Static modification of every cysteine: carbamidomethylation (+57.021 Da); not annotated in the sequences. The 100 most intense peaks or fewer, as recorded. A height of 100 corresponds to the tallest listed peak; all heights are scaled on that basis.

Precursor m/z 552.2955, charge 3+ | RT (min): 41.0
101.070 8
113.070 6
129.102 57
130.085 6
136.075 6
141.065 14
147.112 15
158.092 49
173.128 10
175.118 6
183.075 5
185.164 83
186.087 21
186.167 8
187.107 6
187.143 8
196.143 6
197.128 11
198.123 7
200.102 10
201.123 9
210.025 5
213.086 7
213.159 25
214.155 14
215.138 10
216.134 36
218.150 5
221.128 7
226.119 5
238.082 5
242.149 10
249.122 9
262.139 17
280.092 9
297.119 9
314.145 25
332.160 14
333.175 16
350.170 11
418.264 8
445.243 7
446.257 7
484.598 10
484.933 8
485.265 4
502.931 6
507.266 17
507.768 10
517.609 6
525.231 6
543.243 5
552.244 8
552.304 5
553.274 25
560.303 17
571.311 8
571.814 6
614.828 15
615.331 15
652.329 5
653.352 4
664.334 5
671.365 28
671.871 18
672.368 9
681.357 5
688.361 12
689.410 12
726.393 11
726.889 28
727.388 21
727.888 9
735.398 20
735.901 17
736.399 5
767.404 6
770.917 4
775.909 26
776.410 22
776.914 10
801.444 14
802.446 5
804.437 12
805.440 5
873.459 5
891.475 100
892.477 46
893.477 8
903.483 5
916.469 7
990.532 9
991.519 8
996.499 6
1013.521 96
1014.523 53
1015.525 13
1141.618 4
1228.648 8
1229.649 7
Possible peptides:
* NAQISKPDIQNLADK, probability 0.95
PTMs: none; Chemical formula: C70H119N21O25; Calculated mass: 1653.8686 Da; Error: -2.4 ppm; Intensity explained: 49%; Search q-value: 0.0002
Fragment matches: {"1013.521": "y9", "129.102": "y1-H2O", "1014.523": "y9 isotope", "158.092": "a2", "726.889": "y13-NH3^2+", "671.365": "y12^2+", "314.145": "b3", "727.388": "y13-NH3^2+ isotope", "186.087": "b2", "735.398": "y13^2+", "671.871": "y12^2+ isotope", "560.303": "y5", "507.266": "y9^2+", "735.901": "y13^2+ isotope", "262.139": "y2", "333.175": "y3", "614.828": "y11^2+", "147.112": "y1", "615.331": "y11^2+ isotope", "801.444": "y7", "1015.525": "y9 2nd isotope", "688.361": "y6", "726.393": "y13-H2O^2+", "507.768": "y9^2+ isotope", "297.119": "b3-NH3", "672.368": "y12^2+ 2nd isotope", "727.888": "y13-NH3^2+ 2nd isotope", "1228.648": "y11", "101.070": "imm(Q)", "571.311": "y10^2+", "446.257": "y4", "916.469": "y8", "1229.649": "y11 isotope", "130.085": "y1-NH3", "571.814": "y10^2+ isotope", "996.499": "y9-NH3", "802.446": "y7 isotope", "736.399": "y13^2+ 2nd isotope", "681.357": "PDIQNL internal", "770.917": "y14^2+", "1141.618": "y10"}

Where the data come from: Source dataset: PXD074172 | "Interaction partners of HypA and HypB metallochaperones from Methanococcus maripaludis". The sample was obtained from Methanococcus maripaludis. Conditions of this sample: material: Strep-Tactin affinity-purified protein complexes. The peptides come from proteins digested with trypsin. Instrument of acquisition: Orbitrap Fusion Lumos.